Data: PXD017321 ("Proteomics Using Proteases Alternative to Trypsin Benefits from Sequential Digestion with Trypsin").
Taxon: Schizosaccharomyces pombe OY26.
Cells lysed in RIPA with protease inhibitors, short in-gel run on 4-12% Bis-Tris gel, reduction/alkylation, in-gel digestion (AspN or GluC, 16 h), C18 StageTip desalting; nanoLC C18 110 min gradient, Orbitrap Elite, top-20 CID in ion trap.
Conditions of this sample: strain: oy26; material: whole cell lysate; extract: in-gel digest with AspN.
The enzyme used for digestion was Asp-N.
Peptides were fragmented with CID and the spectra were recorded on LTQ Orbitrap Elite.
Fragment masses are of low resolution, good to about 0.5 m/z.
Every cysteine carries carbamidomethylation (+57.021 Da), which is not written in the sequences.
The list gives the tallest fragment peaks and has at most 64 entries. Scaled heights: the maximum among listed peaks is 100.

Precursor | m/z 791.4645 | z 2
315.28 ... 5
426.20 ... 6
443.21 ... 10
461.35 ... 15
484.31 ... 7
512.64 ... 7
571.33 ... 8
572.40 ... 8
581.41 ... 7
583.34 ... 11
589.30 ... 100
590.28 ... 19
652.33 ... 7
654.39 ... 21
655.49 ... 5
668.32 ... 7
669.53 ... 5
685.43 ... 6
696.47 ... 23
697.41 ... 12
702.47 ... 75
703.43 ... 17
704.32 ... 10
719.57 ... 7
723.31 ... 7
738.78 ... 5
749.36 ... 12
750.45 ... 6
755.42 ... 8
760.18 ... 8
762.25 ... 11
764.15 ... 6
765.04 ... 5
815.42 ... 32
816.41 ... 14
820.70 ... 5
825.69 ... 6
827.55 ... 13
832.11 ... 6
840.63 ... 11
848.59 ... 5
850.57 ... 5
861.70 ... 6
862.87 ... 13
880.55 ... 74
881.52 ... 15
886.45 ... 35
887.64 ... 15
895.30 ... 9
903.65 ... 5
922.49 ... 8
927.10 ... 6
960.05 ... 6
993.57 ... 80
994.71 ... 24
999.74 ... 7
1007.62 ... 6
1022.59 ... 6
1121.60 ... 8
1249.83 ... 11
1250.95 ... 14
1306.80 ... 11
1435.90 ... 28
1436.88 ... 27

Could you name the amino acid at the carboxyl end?
Glutamine, Q.

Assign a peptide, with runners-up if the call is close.
DLAVLALAIIKQGEQ
P(correct): 99%

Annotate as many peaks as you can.
y3-H2O (315.28), y4-H2O (443.21), y4 (461.35), a5 (484.31), y5-H2O (571.33), b6 (583.34), y5 (589.30), y5 M+1 (590.28), y6-NH3 (685.43), b7 (696.47), b7 M+1 (697.41), y6 (702.47), y6 M+1 (703.43), y7 (815.42), y7 M+1 (816.41), b9 (880.55), b9 M+1 (881.52), y8 (886.45), y8 M+1 (887.64), b10 (993.57), b10 M+1 (994.71), b11 (1121.60), b12 (1249.83), b13 (1306.80), b14 (1435.90), b14 M+1 (1436.88)

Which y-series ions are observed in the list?
y4, y5, y6, y7 and y8.